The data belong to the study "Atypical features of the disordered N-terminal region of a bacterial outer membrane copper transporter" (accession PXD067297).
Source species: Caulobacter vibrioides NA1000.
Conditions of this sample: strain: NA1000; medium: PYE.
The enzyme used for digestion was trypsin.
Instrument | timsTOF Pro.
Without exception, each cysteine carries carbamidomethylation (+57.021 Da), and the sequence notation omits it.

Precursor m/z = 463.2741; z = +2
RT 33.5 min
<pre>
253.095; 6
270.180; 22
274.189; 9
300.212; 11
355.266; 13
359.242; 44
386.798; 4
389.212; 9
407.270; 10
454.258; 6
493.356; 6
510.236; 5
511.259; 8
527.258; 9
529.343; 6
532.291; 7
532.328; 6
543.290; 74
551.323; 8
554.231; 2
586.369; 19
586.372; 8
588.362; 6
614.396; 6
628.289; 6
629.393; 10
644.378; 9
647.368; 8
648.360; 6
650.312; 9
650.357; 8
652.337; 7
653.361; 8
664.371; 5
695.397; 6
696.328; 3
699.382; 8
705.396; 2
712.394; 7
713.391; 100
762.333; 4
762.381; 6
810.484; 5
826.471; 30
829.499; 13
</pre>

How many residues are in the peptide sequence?
Residue count: 9.

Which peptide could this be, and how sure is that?
VLGLPGDVR
Conf.: 0.99

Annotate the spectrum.
274.19 -> y2 +VR | 389.21 -> y3 +D | 543.29 -> y5 +PG | 713.39 -> y7 +GL | 826.47 -> y8 +L | 270.18 -> b3 +VLG

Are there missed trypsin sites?
None present.

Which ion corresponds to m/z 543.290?
The ion y5 gives the peak at m/z 543.290; it corresponds to the last 5 residues (PGDVR), charge 1+.

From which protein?
Acyl-CoA dehydrogenase (CCNA_02563, A0A0H3C9E8), residues 385 to 393.